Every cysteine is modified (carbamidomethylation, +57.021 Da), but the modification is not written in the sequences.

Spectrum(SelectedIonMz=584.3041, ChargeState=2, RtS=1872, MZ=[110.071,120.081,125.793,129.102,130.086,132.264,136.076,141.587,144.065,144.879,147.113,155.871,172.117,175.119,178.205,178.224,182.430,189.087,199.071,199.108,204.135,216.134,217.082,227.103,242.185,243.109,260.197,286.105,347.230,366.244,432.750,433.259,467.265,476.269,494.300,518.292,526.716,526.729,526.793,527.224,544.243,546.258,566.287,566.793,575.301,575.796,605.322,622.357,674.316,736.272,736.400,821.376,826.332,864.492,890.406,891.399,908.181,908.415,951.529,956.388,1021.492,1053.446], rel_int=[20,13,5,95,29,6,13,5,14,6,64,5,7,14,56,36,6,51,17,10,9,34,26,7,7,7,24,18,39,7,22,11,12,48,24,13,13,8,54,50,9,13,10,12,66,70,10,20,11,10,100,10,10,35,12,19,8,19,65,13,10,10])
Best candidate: DTSKNQFSLK, almost certain
Modifications: none | Calculated mass: 1166.5932 Da | Matched intensity: 72% | Cleavages seen: 9 of 9 | Neutral mass: 1166.594 Da | Residues whose order the peaks leave open: none
Ion assignments:
120.081 imm. F
129.102 y1-H2O
130.086 y1-NH3
147.113 y1
189.087 a2
199.071 b2-H2O
216.134 int SK
217.082 b2
242.185 y2-H2O
243.109 int NQ
260.197 y2
286.105 b3-H2O
347.230 y3
432.750 y7++
467.265 y8-H2O++
476.269 y8++
494.300 y4
526.793 y9++
546.258 b5
575.301 precursor-H2O++
575.796 precursor-NH3++
605.322 y5-NH3
622.357 y5
674.316 b6
736.400 y6
821.376 b7
864.492 y7
890.406 b8-H2O
891.399 b8-NH3
908.415 b8
951.529 y8
1021.492 b9

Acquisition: The biological source of the sample is Macaca mulatta. The sample: material: depleted plasma; health: cortical injury of primary motor cortex; time: 14 days after injury (before second infusion). Protease for the digest: trypsin. Acquisition: HCD on Orbitrap Fusion Lumos.